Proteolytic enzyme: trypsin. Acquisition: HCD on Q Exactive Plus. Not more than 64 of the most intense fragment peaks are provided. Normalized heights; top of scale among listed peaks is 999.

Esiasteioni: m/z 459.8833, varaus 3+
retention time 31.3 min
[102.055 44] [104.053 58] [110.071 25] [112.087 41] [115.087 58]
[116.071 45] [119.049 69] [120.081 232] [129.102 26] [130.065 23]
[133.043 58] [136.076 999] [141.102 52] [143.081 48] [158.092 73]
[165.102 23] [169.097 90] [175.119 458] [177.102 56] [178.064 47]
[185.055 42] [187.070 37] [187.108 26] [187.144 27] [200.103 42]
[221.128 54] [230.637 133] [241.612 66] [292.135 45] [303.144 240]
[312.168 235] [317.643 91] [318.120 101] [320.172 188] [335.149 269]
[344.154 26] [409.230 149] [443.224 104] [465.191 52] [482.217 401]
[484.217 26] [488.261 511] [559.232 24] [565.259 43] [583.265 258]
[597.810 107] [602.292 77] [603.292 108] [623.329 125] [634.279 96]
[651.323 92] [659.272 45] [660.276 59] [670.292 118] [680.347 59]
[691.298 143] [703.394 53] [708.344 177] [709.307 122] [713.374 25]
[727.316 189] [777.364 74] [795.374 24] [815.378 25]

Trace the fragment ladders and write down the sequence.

The neutral mass of the precursor (m/z 459.8833, 3+) is 1376.628 Da.

The y ions, taken from the C-terminus, build up from water plus a proton (19.018):
y1 175.119: +156.101 = R
y2 335.149: +160.030 = C(+57.02)
y3 482.217: +147.068 = F
y4 583.265: +101.048 = T
y5 670.292: +87.027 = S
y6 727.316: +57.024 = G
From the final y ion to the whole peptide (MH+): 650.32 = an unread stretch

b series, read from the N-terminus, beginning at a proton (1.007):
b2 320.172: +319.165 = a gap consistent with R + Y
b4 488.261: +168.089 = a gap consistent with A + P
b5 651.323: +163.062 = Y
b6 708.344: +57.021 = G
b7 795.374: +87.030 = S

Partial sequence: [319.165 Da][168.089 Da]YGSTFC[Carbamidomethyl]R.

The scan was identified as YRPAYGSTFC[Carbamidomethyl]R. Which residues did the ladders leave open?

YR accounts for the 319.165 gap (calc. 319.164).
PA accounts for the 168.089 gap (calc. 168.090).
The whole peptide comes to 1376.630 Da, against 1376.628 measured.

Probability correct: 99%
Fragment ions: 112.087 -> immonium R-NH3 | 120.081 -> immonium F | 133.043 -> immonium C(cam) | 136.076 -> immonium Y | 141.102 -> int(PA-CO) | 158.092 -> y1-NH3 | 169.097 -> int(PA) | 175.119 -> y1 | 241.612 -> y3++ | 292.135 -> y4++ | 303.144 -> b2-NH3 | 318.120 -> y2-NH3 | 320.172 -> b2 | 335.149 -> y2 | 465.191 -> y3-NH3 | 482.217 -> y3 | 488.261 -> b4 | 565.259 -> y4-H2O | 583.265 -> y4 | 623.329 -> a5 | 651.323 -> b5 | 670.292 -> y5 | 680.347 -> a6 | 708.344 -> b6 | 709.307 -> y6-H2O | 727.316 -> y6 | 777.364 -> b7-H2O | 795.374 -> b7